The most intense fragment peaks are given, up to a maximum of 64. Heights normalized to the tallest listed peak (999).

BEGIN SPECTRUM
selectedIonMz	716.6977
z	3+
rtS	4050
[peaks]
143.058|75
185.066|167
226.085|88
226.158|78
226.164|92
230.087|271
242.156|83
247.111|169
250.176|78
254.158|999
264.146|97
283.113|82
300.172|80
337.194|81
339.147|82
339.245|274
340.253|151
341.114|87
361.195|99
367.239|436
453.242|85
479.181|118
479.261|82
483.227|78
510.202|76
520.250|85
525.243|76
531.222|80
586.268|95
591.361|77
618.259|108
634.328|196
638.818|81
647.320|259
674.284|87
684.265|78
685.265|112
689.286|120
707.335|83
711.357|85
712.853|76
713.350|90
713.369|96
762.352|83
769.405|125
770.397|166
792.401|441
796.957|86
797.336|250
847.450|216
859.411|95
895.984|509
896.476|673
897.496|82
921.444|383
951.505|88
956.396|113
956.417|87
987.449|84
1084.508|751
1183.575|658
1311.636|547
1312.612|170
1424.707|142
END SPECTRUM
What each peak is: 647.320: y11-H2O++, 707.335: b7-NH3, 769.405: y13++, 792.401: y7, 847.450: y15++, 895.984: y16++, 921.444: y8, 1084.508: y9, 1183.575: y10, 1311.636: y11, 1424.707: y12
Top hit: DNQPGVLIQVYEGERAMTK (confident, 99%)
PTMs: none
Formula: C92H150N26O31S
Precursor mass error: +1.5 ppm
Intensity explained: 35%
Cleavages seen: 9 of 18
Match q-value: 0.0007
Observed mass: 2147.071 Da

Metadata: Conditions of this sample: organism: adeno-associated virus (recombinant vector); strain: AAV serotype 5; material: purified recombinant AAV vector preparation. Peptides were generated by digestion with Asp-N. The mass spectrometer was timsTOF fleX MALDI-2.